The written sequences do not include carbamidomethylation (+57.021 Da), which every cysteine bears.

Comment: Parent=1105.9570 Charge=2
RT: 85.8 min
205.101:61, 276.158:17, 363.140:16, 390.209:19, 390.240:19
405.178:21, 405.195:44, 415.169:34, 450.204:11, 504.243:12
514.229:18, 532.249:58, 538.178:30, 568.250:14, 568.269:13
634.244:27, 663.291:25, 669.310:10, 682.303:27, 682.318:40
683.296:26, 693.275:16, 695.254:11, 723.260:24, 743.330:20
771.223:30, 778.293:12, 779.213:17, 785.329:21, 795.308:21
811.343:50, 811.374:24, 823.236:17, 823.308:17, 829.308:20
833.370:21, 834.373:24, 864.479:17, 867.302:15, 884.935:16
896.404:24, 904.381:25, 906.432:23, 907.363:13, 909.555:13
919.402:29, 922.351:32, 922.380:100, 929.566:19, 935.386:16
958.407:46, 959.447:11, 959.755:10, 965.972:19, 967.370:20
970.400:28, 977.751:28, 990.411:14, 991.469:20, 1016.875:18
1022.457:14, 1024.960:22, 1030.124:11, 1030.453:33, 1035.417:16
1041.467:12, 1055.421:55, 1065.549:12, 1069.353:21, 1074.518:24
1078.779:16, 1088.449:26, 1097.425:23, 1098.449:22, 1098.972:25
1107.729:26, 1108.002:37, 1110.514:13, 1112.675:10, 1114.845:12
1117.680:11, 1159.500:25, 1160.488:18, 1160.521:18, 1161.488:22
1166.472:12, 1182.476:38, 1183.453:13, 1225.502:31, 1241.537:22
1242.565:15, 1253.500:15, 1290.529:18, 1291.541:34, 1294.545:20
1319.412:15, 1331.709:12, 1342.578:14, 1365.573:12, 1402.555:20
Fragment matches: 276.158: y2 +EK; 405.195: y3 +E; 568.269: y4 +Y; 682.303: y5 +N; 811.343: y6 +E; 958.407: y7 +F; 1055.421: y17++; 532.249: b5; 823.308: b7 +CM; 922.380: b8 +V; 1182.476: b10 +ME; 1253.500: b11 +A; 415.169: b4-H2O; 514.229: b5-H2O; 904.381: b8-H2O; 1035.417: b9-H2O; 205.101: a2; 1225.502: a11; 1097.425: prec-NH3++
Call: TMEAVCMVMEAFENYEEK - 99%
Precursor mass error: -2.1 ppm
Explained intensity: 30%
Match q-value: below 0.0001
Order not shown by the fragments: M2-V5, C6-M7, M9-E10, E17-K18

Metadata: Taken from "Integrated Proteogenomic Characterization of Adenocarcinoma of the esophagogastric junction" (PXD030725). organism=Homo sapiens. Recorded for this sample: material: esophagogastric junction tissue. Proteins were digested with trypsin. Spectra were acquired on autoflex.